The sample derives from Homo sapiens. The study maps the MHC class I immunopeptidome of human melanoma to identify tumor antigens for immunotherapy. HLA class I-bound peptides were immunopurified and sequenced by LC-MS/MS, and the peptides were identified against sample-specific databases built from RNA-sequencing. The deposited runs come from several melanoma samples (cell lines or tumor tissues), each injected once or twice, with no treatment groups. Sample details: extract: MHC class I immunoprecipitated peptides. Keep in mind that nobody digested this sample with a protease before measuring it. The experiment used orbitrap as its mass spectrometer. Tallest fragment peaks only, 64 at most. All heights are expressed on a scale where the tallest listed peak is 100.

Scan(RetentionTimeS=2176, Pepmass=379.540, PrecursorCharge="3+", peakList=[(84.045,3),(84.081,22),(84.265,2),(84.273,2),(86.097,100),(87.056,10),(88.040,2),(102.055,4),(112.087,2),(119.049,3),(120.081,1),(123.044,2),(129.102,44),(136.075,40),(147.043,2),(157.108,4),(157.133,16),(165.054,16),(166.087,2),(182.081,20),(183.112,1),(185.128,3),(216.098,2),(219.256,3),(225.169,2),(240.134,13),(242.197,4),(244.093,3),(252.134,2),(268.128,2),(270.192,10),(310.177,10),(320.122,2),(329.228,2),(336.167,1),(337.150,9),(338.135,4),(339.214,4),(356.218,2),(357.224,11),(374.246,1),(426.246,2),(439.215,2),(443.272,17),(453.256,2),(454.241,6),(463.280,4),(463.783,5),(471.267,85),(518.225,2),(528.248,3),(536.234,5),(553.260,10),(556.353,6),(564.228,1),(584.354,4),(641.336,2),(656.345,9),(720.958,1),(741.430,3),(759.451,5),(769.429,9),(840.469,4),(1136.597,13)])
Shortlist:
* RISNINEKY (99%)
PTMs: none | Formula: C49H81N15O16 | Calculated monoisotopic mass: 1135.5986 Da | Explained intensity: 68% | Bond coverage: 7 of 8 | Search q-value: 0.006 | Order taken from the database: R1-I2
Explained peaks: immonium E-H2O (84.045), immonium K-NH3 (84.081), immonium L/I (86.097), immonium N (87.056), immonium E (102.055), immonium R-NH3 (112.087), immonium Y (136.075), y1 (182.081), NE-CO internal (216.098), a2 (242.197), NE internal (244.093), y4-H2O 2+ (268.128), b2 (270.192), y2 (310.177), a3 (329.228), b3-H2O (339.214), b3 (357.224), y3 (439.215), a4 (443.272), b4-H2O (453.256), b4-NH3 (454.241), b4 (471.267), y4-NH3 (536.234), y4 (553.260), a5 (556.353), b5 (584.354), parent (1136.597)